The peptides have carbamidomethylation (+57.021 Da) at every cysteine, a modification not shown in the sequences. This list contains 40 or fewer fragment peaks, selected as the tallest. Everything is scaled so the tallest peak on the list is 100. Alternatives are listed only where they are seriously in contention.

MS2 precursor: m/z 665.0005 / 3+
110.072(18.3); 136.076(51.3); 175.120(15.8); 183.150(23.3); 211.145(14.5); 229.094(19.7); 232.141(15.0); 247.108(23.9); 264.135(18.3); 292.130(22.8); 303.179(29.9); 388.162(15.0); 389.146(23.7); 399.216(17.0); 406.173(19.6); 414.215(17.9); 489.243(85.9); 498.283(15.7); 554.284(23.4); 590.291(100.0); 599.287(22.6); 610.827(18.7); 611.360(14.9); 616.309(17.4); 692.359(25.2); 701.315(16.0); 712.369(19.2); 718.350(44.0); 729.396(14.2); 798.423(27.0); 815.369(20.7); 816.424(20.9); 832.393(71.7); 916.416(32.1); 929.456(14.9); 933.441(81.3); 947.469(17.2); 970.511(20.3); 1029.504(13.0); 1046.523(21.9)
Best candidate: QYNPILSMLTNQTGEAGR
Certainty: 99%
Elemental formula: C84H137N25O29S
Backbone bonds with an ion: 14 of 17
Protein: N-acetyllactosaminide beta-1,3-N-acetylglucosaminyltransferase 2 (B3GNT2, Q9NY97)
Taxon: Homo sapiens
Neutral mass: 1991.980 Da
Order taken from the database: Q1-Y2, P4-I5, G14-E15
Interpreted peaks:
110.072(18.3) "unassigned"; 136.076(51.3) "immonium Y"; 175.120(15.8) "y1"; 183.150(23.3) "PI-CO internal"; 211.145(14.5) "PI internal"; 229.094(19.7) "unassigned"; 232.141(15.0) "y2"; 247.108(23.9) "unassigned"; 264.135(18.3) "a2"; 292.130(22.8) "b2"; 303.179(29.9) "y3"; 388.162(15.0) "b3-H2O"; 389.146(23.7) "b3-NH3"; 399.216(17.0) "unassigned"; 406.173(19.6) "b3"; 414.215(17.9) "y4-H2O"; 489.243(85.9) "y5"; 498.283(15.7) "unassigned"; 554.284(23.4) "unassigned"; 590.291(100.0) "y6"; 599.287(22.6) "b5-NH3"; 610.827(18.7) "unassigned"; 611.360(14.9) "unassigned"; 616.309(17.4) "b5"; 692.359(25.2) "unassigned"; 701.315(16.0) "unassigned"; 712.369(19.2) "b6-NH3"; 718.350(44.0) "y7"; 729.396(14.2) "b6"; 798.423(27.0) "b7-H2O"; 815.369(20.7) "y8-NH3"; 816.424(20.9) "b7"; 832.393(71.7) "y8"; 916.416(32.1) "y9-NH3"; 929.456(14.9) "b8-H2O"; 933.441(81.3) "y9"; 947.469(17.2) "b8"; 970.511(20.3) "unassigned"; 1029.504(13.0) "y10-NH3"; 1046.523(21.9) "y10"

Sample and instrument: The sample was obtained from Homo sapiens. Proteolysis was carried out with trypsin. Fragmentation used: HCD.